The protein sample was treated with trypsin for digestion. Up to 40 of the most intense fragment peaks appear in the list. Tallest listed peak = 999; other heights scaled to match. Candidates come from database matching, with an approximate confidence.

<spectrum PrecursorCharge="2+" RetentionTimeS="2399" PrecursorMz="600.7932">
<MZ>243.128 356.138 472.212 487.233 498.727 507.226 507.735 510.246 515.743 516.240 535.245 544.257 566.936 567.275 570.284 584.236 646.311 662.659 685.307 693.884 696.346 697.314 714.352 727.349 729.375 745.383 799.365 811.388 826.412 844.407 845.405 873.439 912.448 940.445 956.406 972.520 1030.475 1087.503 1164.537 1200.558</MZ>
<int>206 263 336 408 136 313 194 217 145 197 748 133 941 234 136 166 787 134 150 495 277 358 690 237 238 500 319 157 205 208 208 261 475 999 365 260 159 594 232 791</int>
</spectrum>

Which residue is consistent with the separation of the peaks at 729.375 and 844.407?
Here the gap is 115.032, a match for aspartate (D) with its residue mass of 115.027.

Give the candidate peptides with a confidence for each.
IGWDKNPEEL
Probability: 99%
Next best: none in contention

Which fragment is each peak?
[(487.233, "y(4)+"), (729.375, "y(6)+"), (844.407, "y(7)+"), (1030.475, "y(8)+"), (515.743, "y(8)++"), (1087.503, "y(9)+"), (544.257, "y(9)++"), (472.212, "b(4)+"), (714.352, "b(6)+"), (811.388, "b(7)+"), (940.445, "b(8)+"), (535.245, "b(9)++"), (243.128, "y(2)-H2O+"), (507.226, "y(8)-NH3++"), (696.346, "b(6)-H2O+"), (697.314, "b(6)-NH3+"), (912.448, "a(8)+"), (845.405, "y(7)+ isotope")]